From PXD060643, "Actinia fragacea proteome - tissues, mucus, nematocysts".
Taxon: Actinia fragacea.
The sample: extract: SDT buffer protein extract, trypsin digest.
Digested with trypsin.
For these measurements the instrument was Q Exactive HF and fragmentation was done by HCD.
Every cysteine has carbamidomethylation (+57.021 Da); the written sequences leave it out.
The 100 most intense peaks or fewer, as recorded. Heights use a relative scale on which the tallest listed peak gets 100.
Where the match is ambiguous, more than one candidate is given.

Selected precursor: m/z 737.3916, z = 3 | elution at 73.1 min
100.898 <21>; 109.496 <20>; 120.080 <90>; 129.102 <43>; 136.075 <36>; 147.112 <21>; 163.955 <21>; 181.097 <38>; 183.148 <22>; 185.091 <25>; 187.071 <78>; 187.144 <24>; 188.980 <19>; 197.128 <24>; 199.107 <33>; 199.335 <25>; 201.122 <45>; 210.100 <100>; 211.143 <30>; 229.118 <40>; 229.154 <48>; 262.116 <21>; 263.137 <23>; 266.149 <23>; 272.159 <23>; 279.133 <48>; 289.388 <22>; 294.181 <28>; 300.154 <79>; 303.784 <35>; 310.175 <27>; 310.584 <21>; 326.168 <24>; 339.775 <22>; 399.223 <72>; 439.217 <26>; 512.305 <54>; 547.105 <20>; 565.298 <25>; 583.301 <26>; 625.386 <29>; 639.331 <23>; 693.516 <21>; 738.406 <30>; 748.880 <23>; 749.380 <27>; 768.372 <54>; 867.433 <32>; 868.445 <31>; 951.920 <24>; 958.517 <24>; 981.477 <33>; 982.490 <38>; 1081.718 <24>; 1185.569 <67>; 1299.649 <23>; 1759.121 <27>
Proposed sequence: GEIVTTIPTIGFNVETVEYK [confident, 99%]
Elemental formula: C101H160N22O33; Calculated mass: 2209.1518 Da; Precursor mass error: +0.5 ppm; Intensity explained: 40%; Backbone bonds with an ion: 12 of 19; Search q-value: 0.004; Specificity: one end was not made by the enzyme; Residues the ladder does not order: G1-E2, T5-I7, P8-I10, G11-F12, T16-V17
Ions assigned: 147.112 y1, 310.175 y2, 439.217 y3, 639.331 y5, 768.372 y6, 867.433 y7, 981.477 y8, 1185.569 y10, 748.880 y13^2, 187.071 b2, 300.154 b3, 399.223 b4, 129.102 y1-H2O, 583.301 b6-H2O, 272.159 a3, 120.080 F immonium, 136.075 Y immonium, 749.380 y13^2 M+1